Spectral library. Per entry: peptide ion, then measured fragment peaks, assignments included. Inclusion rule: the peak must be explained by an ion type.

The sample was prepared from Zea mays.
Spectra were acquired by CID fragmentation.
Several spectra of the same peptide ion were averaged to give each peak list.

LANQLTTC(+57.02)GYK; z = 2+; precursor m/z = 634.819
243.107 <0.07> int NQ
367.191 <0.07> y3
410.200 <0.04> b4-NH3
427.224 <0.10> b4
476.725 <0.05> y8-H2O++
477.224 <0.06> y8-NH3++
527.221 <0.09> y4
533.746 <0.03> y9-H2O++
534.241 <0.05> y9-NH3++
540.309 <0.09> b5
542.752 <0.09> y9++
543.261 <0.07> y9++ iso1
569.758 <0.06> y10-NH3++
570.255 <0.08> y10-NH3++ iso1
625.807 <0.07> precursor-H2O++
626.297 <0.09> precursor-NH3++
628.268 <0.26> y5
641.362 <0.07> b6
725.385 <1.00> b7-NH3
729.315 <0.53> y6
842.395 <0.43> y7
953.432 <0.07> y8-NH3
970.458 <0.18> y8
1084.495 <0.21> y9
1138.511 <0.04> y10-NH3
1155.538 <0.07> y10
1156.541 <0.09> y10 iso1
Confidence: confident, 99%

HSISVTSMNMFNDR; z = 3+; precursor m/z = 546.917
338.178 <0.18> b3
347.674 <0.16> b7-H2O++
404.181 <0.34> y3
425.208 <0.37> b4
506.264 <0.34> b5-H2O
524.271 <0.35> b5
551.247 <0.79> y4
607.311 <0.34> b6-H2O
625.318 <0.26> b6
626.331 <0.18> b6 iso1
682.287 <0.69> y5
694.340 <0.52> b7-H2O
712.350 <0.46> b7
713.364 <0.16> b7 iso1
779.304 <0.30> y6-NH3
796.330 <1.00> y6
825.382 <0.11> b8-H2O
843.382 <0.20> b8
910.344 <0.23> y7-NH3
927.368 <0.22> y7
957.420 <0.26> b9
997.374 <0.19> y8-NH3
1014.395 <0.28> y8
Confidence: confident, 99%

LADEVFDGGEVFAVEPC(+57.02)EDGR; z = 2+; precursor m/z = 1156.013
528.260 <0.16> b5
675.330 <0.10> b6
733.283 <1.00> y6
790.350 <0.17> b7
847.367 <0.10> b8
862.326 <0.74> y7
961.391 <0.21> y8
1032.431 <0.26> y9
1033.439 <0.31> b10
1132.498 <0.18> b11
1146.996 <0.14> precursor-H2O++
1179.493 <0.25> y10
1279.563 <0.12> b12
1280.571 <0.15> b12 iso1
Confidence: confident, 99%